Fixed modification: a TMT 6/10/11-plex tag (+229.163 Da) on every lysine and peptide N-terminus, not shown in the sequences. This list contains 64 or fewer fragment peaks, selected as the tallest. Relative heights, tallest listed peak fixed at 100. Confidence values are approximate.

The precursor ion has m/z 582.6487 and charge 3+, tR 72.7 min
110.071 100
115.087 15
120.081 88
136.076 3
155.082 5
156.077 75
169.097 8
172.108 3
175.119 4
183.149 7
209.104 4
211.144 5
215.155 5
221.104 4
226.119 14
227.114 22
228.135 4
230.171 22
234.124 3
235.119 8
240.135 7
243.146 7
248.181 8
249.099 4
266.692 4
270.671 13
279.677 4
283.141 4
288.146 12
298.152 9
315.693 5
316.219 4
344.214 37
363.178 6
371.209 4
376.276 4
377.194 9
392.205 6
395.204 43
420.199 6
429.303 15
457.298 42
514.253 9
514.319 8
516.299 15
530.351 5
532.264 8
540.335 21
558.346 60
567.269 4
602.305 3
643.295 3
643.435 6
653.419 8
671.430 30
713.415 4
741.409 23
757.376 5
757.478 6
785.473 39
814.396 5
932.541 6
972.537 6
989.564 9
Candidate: NITLNFGPQHPAAH
Posterior probability: 0.99
Other candidates: none found
Mods: only the fixed ones; Elemental formula: C76[13C]4H121N22[15N]O21; Calculated monoisotopic mass: 1744.9212 Da; Error: +1.8 ppm; Cleavages seen: 12 of 13; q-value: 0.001; From protein: NADH dehydrogenase [ubiquinone] iron-sulfur protein 2, mitochondrial (NDUFS2, O75306); Neutral mass: 1744.924 Da; Residues whose order the peaks leave open: P8-Q9
What each peak is: 110.071 = immonium H | 120.081 = immonium F | 155.082 = int. GP | 156.077 = y(1) | 169.097 = int. PA | 209.104 = y(2)-H2O | 226.119 = int. PQ | 227.114 = y(2) | 228.135 = int. LN | 230.171 = whole tag | 235.119 = int. HP | 240.135 = int. PAA | 283.141 = int. GPQ | 298.152 = y(3) | 316.219 = a(1) | 344.214 = b(1) | 363.178 = int. PQH | 377.194 = y(4)-H2O | 395.204 = y(4) | 420.199 = int. GPQH | 429.303 = a(2) | 457.298 = b(2) | 530.351 = a(3) | 532.264 = y(5) | 540.335 = b(3)-H2O | 558.346 = b(3) | 602.305 = int. PQHPAA | 643.295 = y(6)-NH3 | 643.435 = a(4) | 653.419 = b(4)-H2O | 671.430 = b(4) | 757.376 = y(7) | 757.478 = a(5) | 785.473 = b(5) | 814.396 = y(8) | 932.541 = b(6) | 972.537 = b(7)-NH3 | 989.564 = b(7)

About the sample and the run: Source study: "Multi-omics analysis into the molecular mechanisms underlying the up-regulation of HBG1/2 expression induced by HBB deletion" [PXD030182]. Organism of origin: Homo sapiens. Sample conditions: strain: HUDEP2; material: cells; mixed conditions: wild type and HBB knockout. Proteins were subjected to digestion with trypsin. The instrument in this experiment was LTQ Orbitrap; ions were fragmented by HCD.